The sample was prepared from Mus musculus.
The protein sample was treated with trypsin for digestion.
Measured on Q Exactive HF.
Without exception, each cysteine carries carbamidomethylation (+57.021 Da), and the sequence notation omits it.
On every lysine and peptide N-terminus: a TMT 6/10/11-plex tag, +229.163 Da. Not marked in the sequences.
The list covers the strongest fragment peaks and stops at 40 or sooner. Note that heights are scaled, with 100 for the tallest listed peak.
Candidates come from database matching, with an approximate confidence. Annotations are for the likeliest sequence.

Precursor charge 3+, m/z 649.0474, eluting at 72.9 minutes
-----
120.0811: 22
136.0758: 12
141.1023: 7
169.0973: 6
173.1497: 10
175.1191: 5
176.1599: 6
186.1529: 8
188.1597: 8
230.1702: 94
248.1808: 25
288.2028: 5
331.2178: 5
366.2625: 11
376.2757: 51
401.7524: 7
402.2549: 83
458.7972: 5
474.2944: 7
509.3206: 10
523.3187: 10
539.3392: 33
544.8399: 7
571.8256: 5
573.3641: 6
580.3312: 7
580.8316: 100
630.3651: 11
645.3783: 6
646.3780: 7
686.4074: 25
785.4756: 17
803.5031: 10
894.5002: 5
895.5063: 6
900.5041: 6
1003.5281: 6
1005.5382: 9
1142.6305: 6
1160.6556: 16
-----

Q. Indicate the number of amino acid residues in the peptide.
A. The peptide is 10 residues long.

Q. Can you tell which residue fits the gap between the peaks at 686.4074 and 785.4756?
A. The two peaks differ by 99.0682; this matches valine (V), residue mass 99.0684.

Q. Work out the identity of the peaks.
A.
580.8316	b6²⁺
230.1702	tag ion
402.2549	b3²⁺
376.2757	y1
539.3392	y2
686.4074	y3
120.0811	immonium F
785.4756	y4
1160.6556	b6
136.0758	immonium Y
630.3651	b7²⁺
803.5031	b3
523.3187	b5²⁺
900.5041	y5
1142.6305	y7
331.2178	b1
458.7972	b4²⁺

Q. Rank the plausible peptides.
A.
#1 TKDIEDVFYK | near certain

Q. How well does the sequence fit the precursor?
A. A theoretical m/z of 649.0465 puts the error at +1.4 ppm.